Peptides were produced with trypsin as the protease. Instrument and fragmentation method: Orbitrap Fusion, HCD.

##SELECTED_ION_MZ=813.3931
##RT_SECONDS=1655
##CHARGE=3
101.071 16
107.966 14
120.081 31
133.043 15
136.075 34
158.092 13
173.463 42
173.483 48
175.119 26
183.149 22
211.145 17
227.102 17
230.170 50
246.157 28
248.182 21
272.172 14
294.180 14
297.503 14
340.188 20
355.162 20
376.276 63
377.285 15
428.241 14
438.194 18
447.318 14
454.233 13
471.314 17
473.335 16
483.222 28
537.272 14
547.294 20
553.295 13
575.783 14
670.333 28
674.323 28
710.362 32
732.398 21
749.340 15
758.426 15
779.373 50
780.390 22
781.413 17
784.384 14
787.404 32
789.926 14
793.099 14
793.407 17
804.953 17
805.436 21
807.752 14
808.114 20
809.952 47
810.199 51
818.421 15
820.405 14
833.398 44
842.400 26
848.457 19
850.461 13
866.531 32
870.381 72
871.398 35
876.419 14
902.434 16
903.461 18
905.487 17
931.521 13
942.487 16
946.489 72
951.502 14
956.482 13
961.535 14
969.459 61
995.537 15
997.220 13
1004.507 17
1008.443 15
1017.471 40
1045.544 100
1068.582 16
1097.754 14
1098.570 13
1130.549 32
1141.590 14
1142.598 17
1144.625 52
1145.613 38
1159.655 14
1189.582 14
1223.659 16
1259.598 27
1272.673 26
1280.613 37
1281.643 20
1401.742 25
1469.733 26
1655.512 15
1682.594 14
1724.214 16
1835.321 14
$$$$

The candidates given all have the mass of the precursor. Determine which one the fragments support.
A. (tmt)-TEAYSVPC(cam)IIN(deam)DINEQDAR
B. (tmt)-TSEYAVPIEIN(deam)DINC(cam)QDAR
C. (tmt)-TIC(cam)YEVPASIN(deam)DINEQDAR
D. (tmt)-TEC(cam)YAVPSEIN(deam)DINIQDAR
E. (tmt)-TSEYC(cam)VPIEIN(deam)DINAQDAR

E.

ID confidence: confident, 99%
Fragment matches: b5 at 870.381 | b6 at 969.459 | tag ion at 230.170 | y9 at 1017.471 | immonium Y at 136.075 | y7 at 787.404 | y10 at 1130.549 | b4 at 710.362 | y2 at 246.157 | y6 at 674.323 | y11 at 1259.598 | y13 at 1469.733 | y1 at 175.119 | b3 at 547.294 | int(PIE) at 340.188 | y8 at 902.434 | immonium Q at 101.071 | immonium C(cam) at 133.043 | y1-NH3 at 158.092